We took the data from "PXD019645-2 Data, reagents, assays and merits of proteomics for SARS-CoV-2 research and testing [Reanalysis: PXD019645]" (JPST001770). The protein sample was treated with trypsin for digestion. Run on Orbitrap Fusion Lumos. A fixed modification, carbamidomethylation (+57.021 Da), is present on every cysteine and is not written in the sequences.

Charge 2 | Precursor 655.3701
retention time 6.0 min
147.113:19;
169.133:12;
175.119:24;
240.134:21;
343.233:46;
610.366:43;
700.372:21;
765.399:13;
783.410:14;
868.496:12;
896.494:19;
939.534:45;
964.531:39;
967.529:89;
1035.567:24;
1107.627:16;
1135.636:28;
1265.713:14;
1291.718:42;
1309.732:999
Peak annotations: 175.119 = y1, 610.366 = y5, 700.372 = b8, 1135.636 = b12, 964.531 = y9-17, 1035.567 = y10-17, 240.134 = b3-18, 1107.627 = a12, 1309.732 = precursor
What it could be: {"GSLAGGTRPPQLR": "uncertain"}
Observed mass: 1308.726 Da